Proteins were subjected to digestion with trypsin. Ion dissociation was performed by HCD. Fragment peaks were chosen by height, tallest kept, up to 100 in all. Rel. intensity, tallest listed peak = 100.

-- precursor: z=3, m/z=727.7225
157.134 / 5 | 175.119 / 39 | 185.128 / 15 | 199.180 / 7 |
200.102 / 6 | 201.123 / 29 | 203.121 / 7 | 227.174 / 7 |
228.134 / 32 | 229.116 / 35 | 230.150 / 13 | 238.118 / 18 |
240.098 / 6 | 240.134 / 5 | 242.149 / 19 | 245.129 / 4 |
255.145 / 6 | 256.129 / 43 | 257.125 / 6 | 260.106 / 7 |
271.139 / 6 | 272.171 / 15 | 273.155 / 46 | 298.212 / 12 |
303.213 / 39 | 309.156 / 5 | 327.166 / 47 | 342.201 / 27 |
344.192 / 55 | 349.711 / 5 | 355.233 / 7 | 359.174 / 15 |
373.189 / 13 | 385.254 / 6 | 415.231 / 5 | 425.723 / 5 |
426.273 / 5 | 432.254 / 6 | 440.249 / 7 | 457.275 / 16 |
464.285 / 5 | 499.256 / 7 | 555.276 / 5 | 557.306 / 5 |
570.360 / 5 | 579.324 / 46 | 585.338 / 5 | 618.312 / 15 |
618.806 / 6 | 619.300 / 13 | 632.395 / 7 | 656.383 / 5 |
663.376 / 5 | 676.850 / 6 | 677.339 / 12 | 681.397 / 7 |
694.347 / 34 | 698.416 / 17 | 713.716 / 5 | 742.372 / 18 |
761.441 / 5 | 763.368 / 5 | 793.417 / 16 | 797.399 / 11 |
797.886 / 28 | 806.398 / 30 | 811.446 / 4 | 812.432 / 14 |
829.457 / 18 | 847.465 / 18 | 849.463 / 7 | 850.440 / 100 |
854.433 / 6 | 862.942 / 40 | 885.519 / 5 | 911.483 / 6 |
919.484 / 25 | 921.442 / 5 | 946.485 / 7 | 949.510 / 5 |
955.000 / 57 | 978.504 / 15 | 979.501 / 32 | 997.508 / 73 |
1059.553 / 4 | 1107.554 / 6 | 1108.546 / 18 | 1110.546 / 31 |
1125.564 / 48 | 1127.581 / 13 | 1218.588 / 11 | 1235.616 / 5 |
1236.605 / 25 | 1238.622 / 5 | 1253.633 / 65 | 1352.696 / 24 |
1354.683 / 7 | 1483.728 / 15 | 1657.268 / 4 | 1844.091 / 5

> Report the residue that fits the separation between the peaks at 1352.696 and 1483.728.
A difference of 131.032 is observed; it matches methionine (M), residue mass 131.040.

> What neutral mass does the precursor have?
It comes to 2180.146 Da, via (m/z − 1.00728) × 3.

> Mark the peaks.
{"y1 +R": 175.119, "y2 +K": 303.213, "y3 +E": 432.254, "y4 +F": 579.324, "y5 +D": 694.347, "y6 +V": 793.417, "y7 +G": 850.440, "y7++": 425.723, "y8 +F": 997.508, "y8++": 499.256, "y9 +Q": 1125.564, "y10 +Q": 1253.633, "y11 +V": 1352.696, "y11++": 676.850, "y12 +M": 1483.728, "y12++": 742.372, "y13++ +Q": 806.398, "y14++ +L": 862.942, "y15++ +L": 919.484, "y16++ +A": 955.000, "b2 +[Carbamyl]-TK": 273.155, "b3 +A": 344.192, "b4 +L": 457.275, "b5 +L": 570.360, "b6 +Q": 698.416, "b6++": 349.711, "b7 +M": 829.457, "b7++": 415.231, "y8-H2O": 979.501, "y9-H2O": 1107.554, "y9-NH3": 1108.546, "y10-H2O": 1235.616, "y10-NH3": 1236.605, "y10-H2O++": 618.312, "y10-NH3++": 618.806, "y13-H2O++": 797.399, "y13-NH3++": 797.886, "y14-NH3++": 854.433, "y16-NH3++": 946.485, "b2-H2O": 255.145, "b2-NH3": 256.129, "b3-NH3": 327.166, "b4-NH3": 440.249, "b6-NH3": 681.397, "b7-H2O": 811.446, "b7-NH3": 812.432, "int AL-CO": 157.134, "int AL": 185.128, "int LL-CO": 199.180, "int LL": 227.174, "int VQ": 228.134, "int LQ": 242.149, "int QQ": 257.125, "int QM": 260.106, "int ALL": 298.212, "int LLQ": 355.233, "int QMV": 359.174, "int LQM": 373.189, "int ALLQ": 426.273}

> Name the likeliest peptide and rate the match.
[Carbamyl]-TKALLQMVQQFGVDFEKR
Assignment confidence: 99%
Other possibilities: none found